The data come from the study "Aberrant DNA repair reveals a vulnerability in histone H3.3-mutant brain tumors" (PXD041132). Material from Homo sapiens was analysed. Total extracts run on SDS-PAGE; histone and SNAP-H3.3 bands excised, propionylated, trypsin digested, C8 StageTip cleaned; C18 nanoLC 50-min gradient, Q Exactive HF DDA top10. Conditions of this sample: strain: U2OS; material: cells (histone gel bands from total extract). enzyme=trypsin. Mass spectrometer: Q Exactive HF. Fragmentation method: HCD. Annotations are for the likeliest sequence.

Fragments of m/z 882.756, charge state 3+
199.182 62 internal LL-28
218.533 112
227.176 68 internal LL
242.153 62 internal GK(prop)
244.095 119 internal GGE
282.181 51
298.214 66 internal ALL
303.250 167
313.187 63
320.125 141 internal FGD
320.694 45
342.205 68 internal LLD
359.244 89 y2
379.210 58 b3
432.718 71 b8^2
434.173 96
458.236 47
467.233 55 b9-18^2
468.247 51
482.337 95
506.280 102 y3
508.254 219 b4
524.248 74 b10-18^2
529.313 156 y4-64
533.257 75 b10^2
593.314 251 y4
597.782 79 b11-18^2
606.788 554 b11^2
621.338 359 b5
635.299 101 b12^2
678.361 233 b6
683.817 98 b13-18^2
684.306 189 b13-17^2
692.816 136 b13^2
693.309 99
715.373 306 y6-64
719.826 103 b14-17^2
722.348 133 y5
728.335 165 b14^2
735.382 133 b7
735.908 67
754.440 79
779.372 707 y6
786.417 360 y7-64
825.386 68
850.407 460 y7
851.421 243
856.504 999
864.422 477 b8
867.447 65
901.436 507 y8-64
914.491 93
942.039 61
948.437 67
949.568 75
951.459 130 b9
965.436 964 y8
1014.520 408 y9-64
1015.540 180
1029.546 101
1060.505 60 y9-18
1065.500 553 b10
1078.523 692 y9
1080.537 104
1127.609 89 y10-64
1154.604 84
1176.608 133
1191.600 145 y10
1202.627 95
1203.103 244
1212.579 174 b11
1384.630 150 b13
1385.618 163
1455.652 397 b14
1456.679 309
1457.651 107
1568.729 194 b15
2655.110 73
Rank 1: HGK(prop)ELGGESNFGDALLDAGESM(ox)K(prop)R (highly likely)
Mods: propionylation on K3, oxidation on M22 and propionylation on K23
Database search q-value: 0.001
Protein: Endophilin-A2 (SH3GL1, Q99961)
Precursor neutral mass: 2645.246 Da
Order taken from the database: H1-K3, K23-R24